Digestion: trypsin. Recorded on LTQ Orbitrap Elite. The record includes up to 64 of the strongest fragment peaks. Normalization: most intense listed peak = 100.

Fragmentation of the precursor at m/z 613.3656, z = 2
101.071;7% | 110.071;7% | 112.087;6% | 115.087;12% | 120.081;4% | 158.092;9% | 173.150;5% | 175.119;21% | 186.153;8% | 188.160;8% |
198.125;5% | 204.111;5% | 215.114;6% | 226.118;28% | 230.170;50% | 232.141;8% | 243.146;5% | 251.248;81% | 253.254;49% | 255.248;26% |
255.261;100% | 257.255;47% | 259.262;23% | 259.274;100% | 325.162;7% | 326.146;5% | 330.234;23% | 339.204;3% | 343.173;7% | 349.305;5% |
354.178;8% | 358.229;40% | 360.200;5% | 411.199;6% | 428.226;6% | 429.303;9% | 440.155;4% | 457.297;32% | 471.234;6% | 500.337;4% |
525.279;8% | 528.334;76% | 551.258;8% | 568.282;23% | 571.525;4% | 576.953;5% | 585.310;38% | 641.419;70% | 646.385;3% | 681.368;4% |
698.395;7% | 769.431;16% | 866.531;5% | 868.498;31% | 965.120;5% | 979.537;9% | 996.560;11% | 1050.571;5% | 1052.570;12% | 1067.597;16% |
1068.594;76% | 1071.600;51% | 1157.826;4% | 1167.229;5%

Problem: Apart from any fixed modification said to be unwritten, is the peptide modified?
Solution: Affirmative: a TMT 6/10/11-plex tag on the N-terminus.

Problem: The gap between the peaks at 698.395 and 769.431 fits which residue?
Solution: That is a gap of 71.036, so it matches alanine (A) (residue mass 71.037).

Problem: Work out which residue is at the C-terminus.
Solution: Arginine, written R.

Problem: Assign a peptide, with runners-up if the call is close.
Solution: [TMT6plex]-QVALPQQGR
Estimated confidence: 0.99

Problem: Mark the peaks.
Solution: b3 at 528.334, b4 at 641.419, whole tag at 230.170, b1 at 358.229, y5 at 585.310, b2 at 457.297, y8 at 868.498, a1 at 330.234, y5-NH3 at 568.282, y1 at 175.119, y7 at 769.431, y1-NH3 at 158.092, a2 at 429.303, internal-PQQ at 354.178, y2 at 232.141, y6 at 698.395, y3-NH3 at 343.173, imm. Q at 101.071, y2-NH3 at 215.114, internal-PQQG at 411.199, y4-NH3 at 471.234, imm. R-NH3 at 112.087, b6 at 866.531, y3 at 360.200, a3 at 500.337, y6-NH3 at 681.368, internal-LPQ at 339.204

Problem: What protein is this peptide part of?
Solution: C2 domain-containing protein (MGAL_10B067015, A0A8B6FZ76), residues 105 to 113 (other genes whose proteins hold it: 2).

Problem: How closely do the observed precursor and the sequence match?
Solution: Taking 613.3644 as the calculated m/z, the error equals +2.0 ppm.

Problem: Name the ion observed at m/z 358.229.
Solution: The peak at m/z 358.229 is b1: the first residue (Q), charge 1+.

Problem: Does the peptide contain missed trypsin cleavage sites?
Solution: No, none.